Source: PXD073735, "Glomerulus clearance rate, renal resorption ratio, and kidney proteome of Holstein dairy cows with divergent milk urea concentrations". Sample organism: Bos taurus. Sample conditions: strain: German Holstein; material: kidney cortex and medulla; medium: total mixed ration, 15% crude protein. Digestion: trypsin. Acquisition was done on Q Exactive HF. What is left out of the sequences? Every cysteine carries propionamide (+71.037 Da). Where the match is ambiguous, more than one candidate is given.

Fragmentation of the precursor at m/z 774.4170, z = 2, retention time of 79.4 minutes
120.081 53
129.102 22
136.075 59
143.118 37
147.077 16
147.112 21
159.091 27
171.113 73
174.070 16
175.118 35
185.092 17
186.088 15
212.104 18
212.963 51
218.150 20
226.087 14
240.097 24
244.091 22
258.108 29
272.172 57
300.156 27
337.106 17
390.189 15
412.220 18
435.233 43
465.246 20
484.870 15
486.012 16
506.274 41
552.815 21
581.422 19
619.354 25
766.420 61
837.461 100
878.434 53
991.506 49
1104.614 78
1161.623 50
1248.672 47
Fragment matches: 120.081 imm. F | 136.075 imm. Y | 143.118 a2 | 171.113 b2 | 175.118 y1 | 212.104 int GPG | 272.172 y2 | 300.156 b3 | 435.233 y3 | 506.274 y4 | 552.815 y10 2+ | 619.354 y5 | 766.420 y6 | 837.461 y7 | 1104.614 y10 | 1161.623 y11 | 1248.672 y12
Ranking:
* VAESGPGLAFIAYPR, 99%
PTMs: none
Formula: C72H110N18O20
Precursor mass error: +3.3 ppm
Cleavages seen: 11 of 14
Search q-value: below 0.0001